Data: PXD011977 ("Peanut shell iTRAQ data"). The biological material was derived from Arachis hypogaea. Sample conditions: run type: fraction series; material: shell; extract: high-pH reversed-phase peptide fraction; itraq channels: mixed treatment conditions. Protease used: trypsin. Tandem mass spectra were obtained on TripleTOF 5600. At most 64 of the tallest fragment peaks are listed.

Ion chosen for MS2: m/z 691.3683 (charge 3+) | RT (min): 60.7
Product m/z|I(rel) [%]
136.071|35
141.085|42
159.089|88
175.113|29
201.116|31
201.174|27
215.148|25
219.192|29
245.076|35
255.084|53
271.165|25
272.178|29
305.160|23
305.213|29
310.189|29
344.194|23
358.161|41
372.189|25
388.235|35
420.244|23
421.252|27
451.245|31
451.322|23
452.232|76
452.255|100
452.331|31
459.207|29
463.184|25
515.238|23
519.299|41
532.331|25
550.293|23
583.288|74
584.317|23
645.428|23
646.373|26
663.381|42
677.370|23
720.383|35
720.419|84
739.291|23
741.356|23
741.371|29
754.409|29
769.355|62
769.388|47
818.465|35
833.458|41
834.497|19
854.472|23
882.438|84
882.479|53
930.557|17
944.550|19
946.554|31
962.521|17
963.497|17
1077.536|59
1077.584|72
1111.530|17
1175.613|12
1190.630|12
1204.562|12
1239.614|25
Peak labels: y3 +VFR (421.252) | y4 +E (550.293) | y5 +I (663.381) | y6 +G (720.383) | y8 +EL (962.521) | y9 +D (1077.536) | y10 +I (1190.630) | b2 +(itraq8)-MM(ox) (583.288) | b3 +W (769.355) | b4 +L (882.438) | b7 +IDE (1239.614) | y2-NH3 (305.160) | a3 (741.371) | immonium W (159.089)
Rank 1: (itraq8)-MM(ox)WLIDELGIEVFR
Match probability: 0.55
Runners-up: (itraq8)-M(ox)MWLIDELGIEVFR [0.45]
The site of the modification is ambiguous.